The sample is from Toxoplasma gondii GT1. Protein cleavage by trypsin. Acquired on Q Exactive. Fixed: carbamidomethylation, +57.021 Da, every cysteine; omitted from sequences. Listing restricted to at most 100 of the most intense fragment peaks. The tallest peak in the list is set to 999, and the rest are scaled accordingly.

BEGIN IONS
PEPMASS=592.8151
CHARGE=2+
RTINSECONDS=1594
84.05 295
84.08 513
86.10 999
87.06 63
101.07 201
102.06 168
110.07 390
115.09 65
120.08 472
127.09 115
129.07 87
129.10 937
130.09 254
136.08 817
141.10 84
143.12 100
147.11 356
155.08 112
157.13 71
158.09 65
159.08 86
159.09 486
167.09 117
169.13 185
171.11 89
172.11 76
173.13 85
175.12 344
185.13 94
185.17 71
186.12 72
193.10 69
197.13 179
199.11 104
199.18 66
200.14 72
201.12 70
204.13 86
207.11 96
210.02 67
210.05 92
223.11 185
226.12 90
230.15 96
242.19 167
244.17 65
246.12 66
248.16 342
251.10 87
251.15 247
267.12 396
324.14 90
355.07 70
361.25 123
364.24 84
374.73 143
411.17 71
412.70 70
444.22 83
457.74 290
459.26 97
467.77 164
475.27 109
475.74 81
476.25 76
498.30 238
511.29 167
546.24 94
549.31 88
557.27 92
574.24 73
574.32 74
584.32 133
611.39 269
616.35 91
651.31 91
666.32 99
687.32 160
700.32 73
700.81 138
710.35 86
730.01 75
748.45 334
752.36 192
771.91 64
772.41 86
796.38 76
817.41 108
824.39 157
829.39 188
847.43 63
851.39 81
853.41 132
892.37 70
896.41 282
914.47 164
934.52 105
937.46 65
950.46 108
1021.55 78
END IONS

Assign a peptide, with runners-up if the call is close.
YSWHLHLTK - 99%

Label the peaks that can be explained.
Imm-K-NH3: 84.08
Imm-L/I: 86.10
Imm-H: 110.07
y1-H2O: 129.10
y1-NH3: 130.09
Imm-Y: 136.08
y1: 147.11
Imm-W: 159.09
a2: 223.11
y2-H2O: 230.15
y2: 248.16
b2: 251.10
y3: 361.25
int(LHL): 364.24
y6^2: 374.73
b6^2: 412.70
y7-NH3^2: 459.26
y7^2: 467.77
y4: 498.30
y8^2: 511.29
b4: 574.24
y5: 611.39
b5: 687.32
y6: 748.45
b6: 824.39
y7: 934.52
b7: 937.46
y8: 1021.55

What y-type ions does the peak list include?
y1, y2, y3, y4, y5, y6, y7 and y8.

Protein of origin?
Putative eukaryotic translation initiation factor 3 subunit 7 (TGGT1_317720, S7UGQ9), residues 284 to 292.

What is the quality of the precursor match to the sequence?
Error in ppm: +1.5 (calculated m/z 592.8142).